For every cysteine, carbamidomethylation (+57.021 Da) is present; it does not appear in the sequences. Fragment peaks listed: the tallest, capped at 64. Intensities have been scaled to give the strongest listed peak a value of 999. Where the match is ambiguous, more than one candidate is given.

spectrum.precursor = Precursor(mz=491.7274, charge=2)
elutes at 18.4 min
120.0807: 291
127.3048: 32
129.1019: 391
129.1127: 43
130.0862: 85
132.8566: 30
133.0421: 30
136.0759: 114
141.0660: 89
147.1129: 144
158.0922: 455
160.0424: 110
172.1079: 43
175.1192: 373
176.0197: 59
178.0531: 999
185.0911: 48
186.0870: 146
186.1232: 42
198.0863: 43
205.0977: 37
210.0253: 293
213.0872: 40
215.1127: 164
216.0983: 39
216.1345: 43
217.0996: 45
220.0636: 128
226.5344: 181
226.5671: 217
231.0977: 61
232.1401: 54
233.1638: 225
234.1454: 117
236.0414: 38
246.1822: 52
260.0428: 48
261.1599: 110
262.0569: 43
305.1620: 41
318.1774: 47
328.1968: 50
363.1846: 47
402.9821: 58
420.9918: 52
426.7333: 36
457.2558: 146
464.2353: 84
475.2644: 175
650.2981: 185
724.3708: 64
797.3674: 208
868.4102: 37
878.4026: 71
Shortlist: {"NAFGETESK": "99%"}
Elemental formula: C41H63N11O17 | Theoretical neutral mass: 981.4403 Da | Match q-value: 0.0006 | Taxon: Fervidobacterium changbaicum | Neutral mass: 981.440 Da
Ion assignments:
147.1129: y1 +K
234.1454: y2 +S
363.1846: y3 +E
464.2353: y4 +T
650.2981: y6 +GE
797.3674: y7 +F
868.4102: y8 +A
186.0870: b2 +NA
129.1019: y1-H2O
130.0862: y1-NH3
216.1345: y2-H2O
158.0922: a2
305.1620: a3
120.0807: imm(F)

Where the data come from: Sample: Fervidobacterium changbaicum. Sample details: strain: CBS-1; genome: CP026721. Enzyme: trypsin. The mass spectrometer used for acquisition was Orbitrap Exploris 480.